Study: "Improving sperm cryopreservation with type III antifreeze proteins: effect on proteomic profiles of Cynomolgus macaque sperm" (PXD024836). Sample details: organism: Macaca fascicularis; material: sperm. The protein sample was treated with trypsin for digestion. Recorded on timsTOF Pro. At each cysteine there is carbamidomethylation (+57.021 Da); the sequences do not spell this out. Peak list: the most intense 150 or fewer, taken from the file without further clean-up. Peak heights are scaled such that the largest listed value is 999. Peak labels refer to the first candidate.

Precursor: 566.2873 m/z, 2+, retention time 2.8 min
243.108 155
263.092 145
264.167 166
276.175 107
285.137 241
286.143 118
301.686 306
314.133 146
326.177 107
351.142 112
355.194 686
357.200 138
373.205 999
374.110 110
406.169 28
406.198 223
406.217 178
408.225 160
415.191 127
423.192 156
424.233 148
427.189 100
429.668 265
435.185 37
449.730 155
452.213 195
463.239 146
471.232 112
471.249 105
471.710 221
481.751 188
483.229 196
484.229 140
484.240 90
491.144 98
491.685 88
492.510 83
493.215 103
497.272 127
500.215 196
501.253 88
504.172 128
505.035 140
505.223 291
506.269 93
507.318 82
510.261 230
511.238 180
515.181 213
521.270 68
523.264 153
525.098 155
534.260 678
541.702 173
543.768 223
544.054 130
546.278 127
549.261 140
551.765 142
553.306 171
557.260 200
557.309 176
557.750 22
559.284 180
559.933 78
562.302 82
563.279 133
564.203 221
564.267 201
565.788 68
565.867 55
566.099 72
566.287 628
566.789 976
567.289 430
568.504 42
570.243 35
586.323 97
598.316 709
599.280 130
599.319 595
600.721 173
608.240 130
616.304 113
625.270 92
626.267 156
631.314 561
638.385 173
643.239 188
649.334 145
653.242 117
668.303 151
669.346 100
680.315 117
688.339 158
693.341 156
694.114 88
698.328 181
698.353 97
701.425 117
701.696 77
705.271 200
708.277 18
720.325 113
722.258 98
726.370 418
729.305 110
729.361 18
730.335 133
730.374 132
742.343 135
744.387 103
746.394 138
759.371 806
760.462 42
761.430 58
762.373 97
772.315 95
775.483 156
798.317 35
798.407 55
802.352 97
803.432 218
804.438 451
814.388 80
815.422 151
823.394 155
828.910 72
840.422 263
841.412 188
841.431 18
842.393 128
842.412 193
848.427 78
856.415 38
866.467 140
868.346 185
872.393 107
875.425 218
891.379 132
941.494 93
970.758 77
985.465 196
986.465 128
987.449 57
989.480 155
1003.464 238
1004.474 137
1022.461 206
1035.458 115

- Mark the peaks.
  373.205 [y3 +PEK]; 598.316 [y5 +PQ]; 726.370 [y6 +Q]; 534.260 [b4]; 631.314 [b5 +P]; 759.371 [b6 +Q]; 856.415 [b7 +P]; 985.465 [b8 +E]; 355.194 [y3-H2O]; 484.240 [y4-NH3]; 823.394 [y7-NH3]; 742.343 [b6-NH3]; 264.167 [a2]; 506.269 [a4]; 566.287 [precursor(2+)]; 406.169 [internal YNQ]; 452.213 [internal PQPE]; 986.465 [b8 M+1]

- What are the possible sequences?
  1. KYNQPQPEK (confidence 99%)